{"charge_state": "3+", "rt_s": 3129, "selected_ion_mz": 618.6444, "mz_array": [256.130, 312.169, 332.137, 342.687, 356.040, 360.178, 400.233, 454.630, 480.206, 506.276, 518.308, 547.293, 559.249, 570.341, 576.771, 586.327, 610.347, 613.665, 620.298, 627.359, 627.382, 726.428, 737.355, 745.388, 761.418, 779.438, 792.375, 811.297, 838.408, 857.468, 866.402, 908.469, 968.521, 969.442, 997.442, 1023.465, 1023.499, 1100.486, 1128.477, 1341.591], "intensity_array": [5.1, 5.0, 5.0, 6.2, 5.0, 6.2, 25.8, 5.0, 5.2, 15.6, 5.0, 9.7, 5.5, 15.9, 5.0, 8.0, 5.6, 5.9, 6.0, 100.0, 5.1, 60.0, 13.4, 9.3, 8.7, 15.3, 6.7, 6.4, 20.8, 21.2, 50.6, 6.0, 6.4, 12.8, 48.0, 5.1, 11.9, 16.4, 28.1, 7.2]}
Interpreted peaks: 400.233 is y4, 570.341 is y6, 627.359 is y7, 726.428 is y8, 857.468 is y9, 506.276 is b4, 737.355 is b7, 866.402 is b8, 997.442 is b9, 1128.477 is b10, 1341.591 is b13, 312.169 is y3-NH3, 360.178 is b7-H2O++, 838.408 is a8, 969.442 is a9, 1100.486 is a10
Plausible peptides:
1) RSYVSSGEMMVGGLAPGR (prob. 99%)
Formula: C77H128N24O25S2
Bonds covered: 9 of 17
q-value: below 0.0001
Protein: Glial fibrillary acidic protein (GFAP, P14136)
Observed mass: 1852.911 Da

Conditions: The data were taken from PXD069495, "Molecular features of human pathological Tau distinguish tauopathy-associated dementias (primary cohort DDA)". This sample is of Homo sapiens origin. Sample details: material: cerebral cortex; clinical group: Alzheimer disease; extract: sarkosyl-insoluble fraction. The protease used was trypsin. For these measurements the instrument was timsTOF Pro.